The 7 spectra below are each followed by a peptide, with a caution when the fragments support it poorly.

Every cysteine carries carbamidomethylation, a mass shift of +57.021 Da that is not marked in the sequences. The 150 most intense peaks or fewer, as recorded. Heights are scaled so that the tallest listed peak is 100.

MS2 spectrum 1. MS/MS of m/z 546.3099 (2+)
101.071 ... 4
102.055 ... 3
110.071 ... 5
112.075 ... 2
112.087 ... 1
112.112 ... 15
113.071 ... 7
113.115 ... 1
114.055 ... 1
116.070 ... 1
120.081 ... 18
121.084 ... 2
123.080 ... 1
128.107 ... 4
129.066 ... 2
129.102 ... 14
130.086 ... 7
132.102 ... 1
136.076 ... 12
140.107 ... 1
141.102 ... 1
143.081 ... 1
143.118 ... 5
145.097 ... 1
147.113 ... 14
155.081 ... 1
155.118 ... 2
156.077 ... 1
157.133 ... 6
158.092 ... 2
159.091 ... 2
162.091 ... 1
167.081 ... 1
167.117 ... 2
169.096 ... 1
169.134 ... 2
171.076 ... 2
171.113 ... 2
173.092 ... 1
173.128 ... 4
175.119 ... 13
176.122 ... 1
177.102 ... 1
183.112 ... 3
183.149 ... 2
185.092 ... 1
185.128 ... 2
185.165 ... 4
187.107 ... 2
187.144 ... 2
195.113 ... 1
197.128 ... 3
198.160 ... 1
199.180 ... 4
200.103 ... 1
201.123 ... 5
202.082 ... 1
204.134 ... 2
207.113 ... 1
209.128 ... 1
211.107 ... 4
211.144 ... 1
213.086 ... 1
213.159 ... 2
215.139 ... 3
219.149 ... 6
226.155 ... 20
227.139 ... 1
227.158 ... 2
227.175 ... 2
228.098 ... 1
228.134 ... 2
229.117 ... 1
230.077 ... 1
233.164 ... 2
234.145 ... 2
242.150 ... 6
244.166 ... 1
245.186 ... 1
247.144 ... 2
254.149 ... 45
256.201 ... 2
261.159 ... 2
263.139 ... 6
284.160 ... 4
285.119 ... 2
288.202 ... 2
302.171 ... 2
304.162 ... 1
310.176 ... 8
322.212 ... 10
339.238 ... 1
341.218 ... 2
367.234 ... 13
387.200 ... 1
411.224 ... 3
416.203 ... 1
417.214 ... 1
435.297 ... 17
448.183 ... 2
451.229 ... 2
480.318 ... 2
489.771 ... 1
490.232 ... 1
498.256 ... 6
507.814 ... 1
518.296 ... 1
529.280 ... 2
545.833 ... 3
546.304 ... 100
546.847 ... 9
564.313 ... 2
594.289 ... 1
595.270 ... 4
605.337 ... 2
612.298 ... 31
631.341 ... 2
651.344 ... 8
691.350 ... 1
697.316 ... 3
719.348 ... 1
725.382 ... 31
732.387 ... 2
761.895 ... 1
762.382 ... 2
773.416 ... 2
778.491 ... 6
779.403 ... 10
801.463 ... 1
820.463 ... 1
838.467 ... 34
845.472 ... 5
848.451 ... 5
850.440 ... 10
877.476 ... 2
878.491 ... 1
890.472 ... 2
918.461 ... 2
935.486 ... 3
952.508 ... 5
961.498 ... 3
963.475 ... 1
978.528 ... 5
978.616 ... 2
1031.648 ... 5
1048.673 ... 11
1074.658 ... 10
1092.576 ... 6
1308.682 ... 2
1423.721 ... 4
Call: (+26)-LNLINSTYK
Estimated confidence: high, 85%
Runners-up: something else, very low, 15%
Cleavages seen: 8 of 8
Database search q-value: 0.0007
Stretches of unproven order: none
Annotated peaks: y1 = 147.113, y2 = 310.176, y3 = 411.224, y4 = 498.256, y5 = 612.298, y6 = 725.382, y7 = 838.467, y8 = 952.508, b1 = 140.107, b2 = 254.149, b3 = 367.234, b4 = 480.318, y1-H2O = 129.102, y1-NH3 = 130.086, y5-H2O = 594.289, y5-NH3 = 595.270, y7-H2O = 820.463, y8-NH3 = 935.486, a1 = 112.112, a2 = 226.155, a3 = 339.238, p++ = 546.304, int. LI-CO = 199.180, int. NS = 202.082, int. LI = 227.175, int. NL = 228.134, int. NLI = 341.218, Y immonium = 136.076, a1 isotope = 113.115, a2 isotope = 227.158

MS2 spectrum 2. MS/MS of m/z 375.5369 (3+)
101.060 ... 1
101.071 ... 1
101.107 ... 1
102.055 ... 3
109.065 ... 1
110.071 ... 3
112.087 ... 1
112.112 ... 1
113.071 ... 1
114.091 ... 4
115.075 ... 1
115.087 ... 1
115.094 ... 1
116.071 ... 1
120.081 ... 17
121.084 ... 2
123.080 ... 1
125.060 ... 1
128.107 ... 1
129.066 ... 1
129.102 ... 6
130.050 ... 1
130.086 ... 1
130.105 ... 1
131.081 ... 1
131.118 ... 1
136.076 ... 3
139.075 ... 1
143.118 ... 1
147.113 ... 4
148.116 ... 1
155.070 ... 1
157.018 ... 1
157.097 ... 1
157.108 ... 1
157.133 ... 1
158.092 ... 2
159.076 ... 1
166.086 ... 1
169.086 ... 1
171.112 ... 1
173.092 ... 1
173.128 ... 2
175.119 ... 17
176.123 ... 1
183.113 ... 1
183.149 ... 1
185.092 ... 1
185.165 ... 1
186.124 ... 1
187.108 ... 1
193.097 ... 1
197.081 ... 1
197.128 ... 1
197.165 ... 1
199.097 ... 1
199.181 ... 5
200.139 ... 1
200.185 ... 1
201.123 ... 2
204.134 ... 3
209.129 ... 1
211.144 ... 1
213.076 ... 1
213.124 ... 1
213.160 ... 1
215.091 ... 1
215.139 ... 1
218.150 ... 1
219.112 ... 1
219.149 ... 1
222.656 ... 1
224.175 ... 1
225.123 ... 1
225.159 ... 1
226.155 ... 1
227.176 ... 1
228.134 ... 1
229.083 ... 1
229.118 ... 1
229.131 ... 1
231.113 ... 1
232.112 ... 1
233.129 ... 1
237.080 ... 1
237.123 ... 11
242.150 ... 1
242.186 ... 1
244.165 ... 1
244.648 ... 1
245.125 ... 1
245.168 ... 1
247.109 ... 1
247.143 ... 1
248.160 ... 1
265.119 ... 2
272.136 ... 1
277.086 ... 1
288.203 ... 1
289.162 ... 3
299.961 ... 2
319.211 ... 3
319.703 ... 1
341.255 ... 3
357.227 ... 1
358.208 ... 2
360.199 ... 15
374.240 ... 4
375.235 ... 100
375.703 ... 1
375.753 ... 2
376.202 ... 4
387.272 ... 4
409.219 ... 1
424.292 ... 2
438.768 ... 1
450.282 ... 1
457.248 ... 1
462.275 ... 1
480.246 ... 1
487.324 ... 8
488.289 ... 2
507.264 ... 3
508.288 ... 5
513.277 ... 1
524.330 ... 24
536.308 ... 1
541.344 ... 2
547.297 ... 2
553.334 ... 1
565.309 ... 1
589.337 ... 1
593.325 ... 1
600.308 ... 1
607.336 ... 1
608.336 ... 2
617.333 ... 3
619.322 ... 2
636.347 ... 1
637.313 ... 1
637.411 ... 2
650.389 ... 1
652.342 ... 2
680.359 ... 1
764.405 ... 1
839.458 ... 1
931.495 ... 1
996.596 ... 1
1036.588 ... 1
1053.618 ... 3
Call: KLVM(ox)EFANR selected as M+1
Estimated confidence: very high, 99%
Chemical formula: C49H82N14O14S
Cleavages seen: 7 of 8
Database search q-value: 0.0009
Stretches of unproven order: K1-L2
Annotated peaks: y1 = 175.119, y2 = 289.162, y3 = 360.199, y4 = 507.264, b2 = 242.186, b3 = 341.255, b4 = 488.289, b4++ = 244.648, b5 = 617.333, b6 = 764.405, y1-H2O = 157.108, y1-NH3 = 158.092, y2-NH3 = 272.136, y8-CH4SO = 931.495, b2-H2O = 224.175, b2-NH3 = 225.159, b4-CH4SO = 424.292, b5-CH4SO = 553.334, b5-NH3 = 600.308, b7-H2O++ = 409.219, a1 = 101.107, a5 = 589.337, E immonium = 102.055, R-NH3 immonium = 112.087, F immonium = 120.081, F immonium isotope = 121.084, y1 isotope = 176.123

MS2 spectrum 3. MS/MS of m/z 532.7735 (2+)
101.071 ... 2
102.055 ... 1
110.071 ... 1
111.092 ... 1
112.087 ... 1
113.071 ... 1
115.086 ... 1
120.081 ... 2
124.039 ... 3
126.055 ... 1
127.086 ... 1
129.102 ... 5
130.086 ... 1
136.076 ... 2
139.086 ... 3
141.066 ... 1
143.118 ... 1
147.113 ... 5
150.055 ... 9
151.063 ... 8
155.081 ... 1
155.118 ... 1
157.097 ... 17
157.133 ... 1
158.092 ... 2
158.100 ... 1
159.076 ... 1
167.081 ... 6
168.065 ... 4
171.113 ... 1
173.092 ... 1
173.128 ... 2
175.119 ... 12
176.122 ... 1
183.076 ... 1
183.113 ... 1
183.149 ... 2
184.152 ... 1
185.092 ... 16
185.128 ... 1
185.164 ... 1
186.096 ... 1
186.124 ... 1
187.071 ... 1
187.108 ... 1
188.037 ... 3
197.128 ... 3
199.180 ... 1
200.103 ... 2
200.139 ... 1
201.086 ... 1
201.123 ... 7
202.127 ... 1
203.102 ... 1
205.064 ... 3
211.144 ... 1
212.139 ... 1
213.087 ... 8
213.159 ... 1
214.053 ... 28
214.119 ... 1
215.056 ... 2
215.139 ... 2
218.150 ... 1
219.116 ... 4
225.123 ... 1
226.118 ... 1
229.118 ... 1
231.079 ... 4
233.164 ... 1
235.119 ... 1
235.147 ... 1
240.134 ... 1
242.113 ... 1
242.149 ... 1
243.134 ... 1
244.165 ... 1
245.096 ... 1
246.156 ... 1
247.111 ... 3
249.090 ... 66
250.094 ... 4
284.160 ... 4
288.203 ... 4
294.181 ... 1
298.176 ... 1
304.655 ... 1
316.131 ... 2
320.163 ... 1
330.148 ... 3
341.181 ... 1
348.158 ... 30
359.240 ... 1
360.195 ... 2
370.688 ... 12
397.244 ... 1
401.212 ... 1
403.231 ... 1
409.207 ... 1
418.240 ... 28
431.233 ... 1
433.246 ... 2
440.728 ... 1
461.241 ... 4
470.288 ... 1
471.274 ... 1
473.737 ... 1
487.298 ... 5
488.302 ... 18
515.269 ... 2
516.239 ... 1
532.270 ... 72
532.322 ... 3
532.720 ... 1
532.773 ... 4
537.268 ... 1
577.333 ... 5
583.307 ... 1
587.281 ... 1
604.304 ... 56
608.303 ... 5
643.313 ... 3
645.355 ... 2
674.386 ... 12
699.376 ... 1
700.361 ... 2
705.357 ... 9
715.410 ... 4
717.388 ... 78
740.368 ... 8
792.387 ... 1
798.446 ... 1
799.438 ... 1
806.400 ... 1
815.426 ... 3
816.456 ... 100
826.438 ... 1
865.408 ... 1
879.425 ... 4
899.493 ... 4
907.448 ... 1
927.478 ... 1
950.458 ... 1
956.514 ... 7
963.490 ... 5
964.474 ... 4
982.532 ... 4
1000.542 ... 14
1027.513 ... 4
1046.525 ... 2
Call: TM(ox)VLADGSVR
Estimated confidence: very high, 99%
Chemical formula: C43H77N13O16S
Cleavages seen: 6 of 9
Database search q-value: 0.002
Stretches of unproven order: A5-D6, G7-V9
Annotated peaks: y1 = 175.119, y4 = 418.240, y6 = 604.304, y7 = 717.388, y8 = 816.456, y9 = 963.490, b2 = 249.090, b3 = 348.158, b4 = 461.241, y1-NH3 = 158.092, y4-NH3 = 401.212, y5-NH3 = 516.239, y6-NH3 = 587.281, y7-H2O = 699.376, y7-NH3 = 700.361, y8-H2O = 798.446, y9-CH4SO = 899.493, y9-NH3++ = 473.737, b2-CH4SO = 185.092, b2-H2O = 231.079, b3-CH4SO = 284.160, b3-H2O = 330.148, b4-CH4SO = 397.244, b6-CH4SO = 583.307, a3 = 320.163, a4 = 433.246, p++ = 532.773, int. LA-CO = 157.133, int. AD-CO = 159.076, int. LA = 185.128, int. VL-CO = 185.164, int. AD = 187.071, int. SV = 187.108, int. VL = 213.159, int. M(ox)V-CO = 219.116, int. M(ox)V = 247.111, int. M(ox)VL = 360.195, int. M(ox)VLA = 431.233, R-NH3 immonium = 112.087, y1 isotope = 176.122, b2-CH4SO isotope = 186.096, b2 isotope = 250.094

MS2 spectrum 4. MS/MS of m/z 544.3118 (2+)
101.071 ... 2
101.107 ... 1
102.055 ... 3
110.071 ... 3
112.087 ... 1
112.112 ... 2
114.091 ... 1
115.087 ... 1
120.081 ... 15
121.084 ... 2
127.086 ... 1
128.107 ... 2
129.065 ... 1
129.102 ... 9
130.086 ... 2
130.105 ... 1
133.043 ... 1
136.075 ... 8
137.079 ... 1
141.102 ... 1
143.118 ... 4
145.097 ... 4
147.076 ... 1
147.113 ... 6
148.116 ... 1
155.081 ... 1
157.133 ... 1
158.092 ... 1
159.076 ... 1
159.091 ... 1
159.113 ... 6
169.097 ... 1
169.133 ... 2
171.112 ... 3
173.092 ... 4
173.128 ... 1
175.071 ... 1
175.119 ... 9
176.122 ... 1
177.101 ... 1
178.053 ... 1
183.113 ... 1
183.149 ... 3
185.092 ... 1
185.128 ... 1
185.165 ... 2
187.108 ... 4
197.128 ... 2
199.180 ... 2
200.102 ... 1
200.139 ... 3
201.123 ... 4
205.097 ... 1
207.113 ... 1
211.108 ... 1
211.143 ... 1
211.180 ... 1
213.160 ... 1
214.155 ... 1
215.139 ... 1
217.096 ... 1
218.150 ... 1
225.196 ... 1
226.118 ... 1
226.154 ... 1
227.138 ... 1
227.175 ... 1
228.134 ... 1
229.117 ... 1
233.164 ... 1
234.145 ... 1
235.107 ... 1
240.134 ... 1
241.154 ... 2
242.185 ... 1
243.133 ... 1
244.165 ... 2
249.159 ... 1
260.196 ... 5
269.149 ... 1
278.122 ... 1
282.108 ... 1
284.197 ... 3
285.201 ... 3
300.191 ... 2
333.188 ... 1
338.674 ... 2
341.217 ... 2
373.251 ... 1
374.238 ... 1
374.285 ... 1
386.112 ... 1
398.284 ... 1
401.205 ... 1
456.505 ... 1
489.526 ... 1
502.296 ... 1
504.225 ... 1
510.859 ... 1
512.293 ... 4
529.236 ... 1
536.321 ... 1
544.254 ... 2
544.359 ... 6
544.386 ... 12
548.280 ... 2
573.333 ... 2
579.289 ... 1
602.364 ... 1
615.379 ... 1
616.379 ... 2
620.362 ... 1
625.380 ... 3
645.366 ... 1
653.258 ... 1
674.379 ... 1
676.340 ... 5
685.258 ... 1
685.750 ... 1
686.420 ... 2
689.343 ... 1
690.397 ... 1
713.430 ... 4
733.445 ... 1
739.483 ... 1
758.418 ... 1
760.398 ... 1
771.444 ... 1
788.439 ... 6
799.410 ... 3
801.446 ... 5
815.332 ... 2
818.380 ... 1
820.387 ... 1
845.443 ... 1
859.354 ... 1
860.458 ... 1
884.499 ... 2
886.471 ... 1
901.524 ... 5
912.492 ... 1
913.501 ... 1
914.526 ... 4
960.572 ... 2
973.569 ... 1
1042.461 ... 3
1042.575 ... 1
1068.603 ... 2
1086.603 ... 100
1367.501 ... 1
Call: TALDLAQNLK selected as M+1
Estimated confidence: high, 90%
Chemical formula: C47H83N13O16
Cleavages seen: 8 of 9
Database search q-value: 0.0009
Stretches of unproven order: T1-A2
Annotated peaks: y1 = 147.113, y2 = 260.196, y3 = 374.238, y4 = 502.296, y5 = 573.333, y6 = 686.420, y7 = 801.446, y8 = 914.526, b2 = 173.092, b4 = 401.205, y1-H2O = 129.102, y1-NH3 = 130.086, y2-H2O = 242.185, b2-H2O = 155.081, a2 = 145.097, Q immonium = 101.071, K immonium = 101.107, y1-H2O isotope = 130.105, y1 isotope = 148.116

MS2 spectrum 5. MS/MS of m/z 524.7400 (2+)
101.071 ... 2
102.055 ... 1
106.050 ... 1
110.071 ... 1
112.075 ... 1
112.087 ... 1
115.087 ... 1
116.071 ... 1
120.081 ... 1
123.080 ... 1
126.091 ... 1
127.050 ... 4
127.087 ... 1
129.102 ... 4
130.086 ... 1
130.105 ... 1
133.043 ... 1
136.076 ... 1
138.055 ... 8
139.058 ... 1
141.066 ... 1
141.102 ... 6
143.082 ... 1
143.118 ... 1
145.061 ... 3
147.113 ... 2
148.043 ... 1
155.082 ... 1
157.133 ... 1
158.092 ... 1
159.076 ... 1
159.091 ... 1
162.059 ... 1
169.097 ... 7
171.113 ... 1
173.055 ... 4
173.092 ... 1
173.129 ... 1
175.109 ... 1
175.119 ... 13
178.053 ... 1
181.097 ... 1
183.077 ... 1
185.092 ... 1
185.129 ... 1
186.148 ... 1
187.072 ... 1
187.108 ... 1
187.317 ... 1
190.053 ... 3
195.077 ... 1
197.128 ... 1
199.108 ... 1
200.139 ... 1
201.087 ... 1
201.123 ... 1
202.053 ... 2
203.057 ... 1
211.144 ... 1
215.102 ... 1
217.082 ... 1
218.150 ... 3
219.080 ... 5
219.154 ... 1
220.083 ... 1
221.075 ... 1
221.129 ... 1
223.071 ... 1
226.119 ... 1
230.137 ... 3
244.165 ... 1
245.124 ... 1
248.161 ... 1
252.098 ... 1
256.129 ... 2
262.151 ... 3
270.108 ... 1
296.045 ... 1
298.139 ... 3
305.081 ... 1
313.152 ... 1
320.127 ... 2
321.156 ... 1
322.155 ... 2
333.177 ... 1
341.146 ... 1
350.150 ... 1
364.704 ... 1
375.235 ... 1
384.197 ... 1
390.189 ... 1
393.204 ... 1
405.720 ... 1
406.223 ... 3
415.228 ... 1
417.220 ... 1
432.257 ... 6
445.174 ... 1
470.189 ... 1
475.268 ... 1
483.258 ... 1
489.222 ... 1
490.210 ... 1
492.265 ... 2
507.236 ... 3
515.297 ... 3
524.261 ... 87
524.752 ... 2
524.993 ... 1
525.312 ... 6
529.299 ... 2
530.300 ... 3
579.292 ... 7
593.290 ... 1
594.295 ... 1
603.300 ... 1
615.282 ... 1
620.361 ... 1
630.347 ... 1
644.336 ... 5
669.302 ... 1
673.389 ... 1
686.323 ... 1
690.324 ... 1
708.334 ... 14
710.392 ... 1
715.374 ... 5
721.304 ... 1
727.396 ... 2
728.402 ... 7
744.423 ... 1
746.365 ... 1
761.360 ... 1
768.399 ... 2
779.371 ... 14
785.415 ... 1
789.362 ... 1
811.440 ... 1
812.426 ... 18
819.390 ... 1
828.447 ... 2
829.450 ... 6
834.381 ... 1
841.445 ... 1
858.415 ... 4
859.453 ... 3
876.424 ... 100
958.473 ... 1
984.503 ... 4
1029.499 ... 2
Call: no confident match

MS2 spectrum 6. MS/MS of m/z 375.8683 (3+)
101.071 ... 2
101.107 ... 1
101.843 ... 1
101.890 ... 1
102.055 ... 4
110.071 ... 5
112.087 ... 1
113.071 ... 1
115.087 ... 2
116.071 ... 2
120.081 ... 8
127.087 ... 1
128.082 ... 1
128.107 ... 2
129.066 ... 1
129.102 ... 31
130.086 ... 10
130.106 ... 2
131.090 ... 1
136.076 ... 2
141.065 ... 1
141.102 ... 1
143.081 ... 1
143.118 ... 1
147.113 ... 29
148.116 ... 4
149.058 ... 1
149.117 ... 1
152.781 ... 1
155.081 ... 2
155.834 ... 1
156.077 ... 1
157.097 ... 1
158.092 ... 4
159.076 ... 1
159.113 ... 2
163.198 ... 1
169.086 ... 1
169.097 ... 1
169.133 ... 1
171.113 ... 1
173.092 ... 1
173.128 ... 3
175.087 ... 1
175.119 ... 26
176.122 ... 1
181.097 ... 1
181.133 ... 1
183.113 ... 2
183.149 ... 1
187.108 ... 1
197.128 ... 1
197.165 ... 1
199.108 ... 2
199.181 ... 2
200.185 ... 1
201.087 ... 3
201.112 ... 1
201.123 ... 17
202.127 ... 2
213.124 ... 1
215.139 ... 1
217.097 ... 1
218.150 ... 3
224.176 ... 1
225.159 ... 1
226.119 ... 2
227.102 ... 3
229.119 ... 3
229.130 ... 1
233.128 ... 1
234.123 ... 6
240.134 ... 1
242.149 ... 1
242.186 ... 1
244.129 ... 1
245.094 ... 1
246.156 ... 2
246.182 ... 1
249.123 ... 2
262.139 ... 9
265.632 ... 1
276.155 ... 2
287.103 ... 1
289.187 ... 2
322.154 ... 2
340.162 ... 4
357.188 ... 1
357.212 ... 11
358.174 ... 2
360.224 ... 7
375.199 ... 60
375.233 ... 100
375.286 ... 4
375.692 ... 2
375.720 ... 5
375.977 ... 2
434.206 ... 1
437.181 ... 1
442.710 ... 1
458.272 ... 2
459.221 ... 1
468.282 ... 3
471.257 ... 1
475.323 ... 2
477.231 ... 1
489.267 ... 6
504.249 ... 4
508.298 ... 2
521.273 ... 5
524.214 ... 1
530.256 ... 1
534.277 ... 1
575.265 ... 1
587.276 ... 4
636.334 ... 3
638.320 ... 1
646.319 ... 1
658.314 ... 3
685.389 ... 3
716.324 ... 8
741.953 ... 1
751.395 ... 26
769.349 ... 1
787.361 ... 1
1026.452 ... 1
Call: LPKEAGASGAD(-h2o)K
Estimated confidence: low, 45%
Runners-up: LPKEAGAS(-h2o)GADK, very low, 30%; something else, very low, 25%
The fragments leave the site open.
Annotated peaks, assuming the first: y1 = 147.113, y2 = 244.129, y5 = 459.221, y6 = 530.256, y6++ = 265.632, y7 = 587.276, y8 = 658.314, y9 = 787.361, b4 = 468.282, y1-H2O = 129.102, y1-NH3 = 130.086, y2-H2O = 226.119, y2-NH3 = 227.102, y9-H2O = 769.349, a2 = 183.149, K immonium = 101.107, E immonium = 102.055, y1-H2O isotope = 130.106, y1-NH3 isotope = 131.090, y1 isotope = 148.116, y1 2nd isotope = 149.117

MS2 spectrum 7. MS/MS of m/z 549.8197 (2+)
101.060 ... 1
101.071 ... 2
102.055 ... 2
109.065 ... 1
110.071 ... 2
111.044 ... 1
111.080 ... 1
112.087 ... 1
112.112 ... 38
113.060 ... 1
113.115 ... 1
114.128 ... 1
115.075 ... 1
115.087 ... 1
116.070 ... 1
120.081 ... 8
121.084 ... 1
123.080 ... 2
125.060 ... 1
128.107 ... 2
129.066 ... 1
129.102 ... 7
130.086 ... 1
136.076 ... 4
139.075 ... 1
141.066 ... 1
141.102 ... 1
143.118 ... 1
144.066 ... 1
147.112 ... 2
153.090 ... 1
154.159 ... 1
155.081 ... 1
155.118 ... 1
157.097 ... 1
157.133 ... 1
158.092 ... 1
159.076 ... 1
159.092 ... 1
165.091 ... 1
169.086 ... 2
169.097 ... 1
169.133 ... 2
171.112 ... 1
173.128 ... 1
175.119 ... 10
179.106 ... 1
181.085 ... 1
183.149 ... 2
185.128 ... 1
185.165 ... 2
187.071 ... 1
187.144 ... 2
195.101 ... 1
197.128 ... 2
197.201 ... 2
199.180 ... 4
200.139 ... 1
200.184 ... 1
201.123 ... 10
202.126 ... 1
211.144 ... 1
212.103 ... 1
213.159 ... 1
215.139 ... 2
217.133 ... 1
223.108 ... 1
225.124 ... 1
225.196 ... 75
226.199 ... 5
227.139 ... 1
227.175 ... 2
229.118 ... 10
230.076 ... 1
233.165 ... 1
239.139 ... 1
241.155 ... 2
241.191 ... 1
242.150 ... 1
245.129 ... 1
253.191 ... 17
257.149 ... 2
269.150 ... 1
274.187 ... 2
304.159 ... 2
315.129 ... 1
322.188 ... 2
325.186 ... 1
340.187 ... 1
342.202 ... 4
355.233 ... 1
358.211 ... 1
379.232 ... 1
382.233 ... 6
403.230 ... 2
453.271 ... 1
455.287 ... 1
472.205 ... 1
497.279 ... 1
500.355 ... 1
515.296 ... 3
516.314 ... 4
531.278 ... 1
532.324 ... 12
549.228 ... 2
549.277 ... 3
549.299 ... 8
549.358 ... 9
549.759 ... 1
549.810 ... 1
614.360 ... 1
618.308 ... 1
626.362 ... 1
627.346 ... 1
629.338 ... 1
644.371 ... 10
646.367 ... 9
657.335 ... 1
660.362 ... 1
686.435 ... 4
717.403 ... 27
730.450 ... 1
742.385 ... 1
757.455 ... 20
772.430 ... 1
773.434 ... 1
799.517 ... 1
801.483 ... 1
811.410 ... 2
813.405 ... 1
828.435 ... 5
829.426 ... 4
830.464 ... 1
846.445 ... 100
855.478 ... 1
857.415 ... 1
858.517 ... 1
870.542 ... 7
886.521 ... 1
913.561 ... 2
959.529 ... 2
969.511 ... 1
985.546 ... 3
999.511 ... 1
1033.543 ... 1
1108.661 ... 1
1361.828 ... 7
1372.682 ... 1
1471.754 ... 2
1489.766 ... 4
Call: (+26)-LIEANPLFR
Estimated confidence: moderate, 75%
Runners-up: something else, very low, 25%
Annotated peaks: y1 = 175.119, y2 = 322.188, y4 = 532.324, y5 = 646.367, y6 = 717.403, y7 = 846.445, y8 = 959.529, b2 = 253.191, b3 = 382.233, b4 = 453.271, y1-NH3 = 158.092, y4-NH3 = 515.296, y5-NH3 = 629.338, y7-H2O = 828.435, y7-NH3 = 829.426, a1 = 112.112, a2 = 225.196, int. PL-CO = 183.149, int. PL = 211.144, int. NP = 212.103, int. EAN = 315.129, int. NPL = 325.186, int. PLF = 358.211, E immonium = 102.055, R-NH3 immonium = 112.087, F immonium = 120.081, a1 isotope = 113.115, F immonium isotope = 121.084, a2 isotope = 226.199

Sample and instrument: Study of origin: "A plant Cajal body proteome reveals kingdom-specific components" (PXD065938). The sample analysed here came from Nicotiana benthamiana. The protein sample was treated with trypsin for digestion. Multiply charged fragments may be listed at their singly charged m/z, since the data were charge-deconvoluted.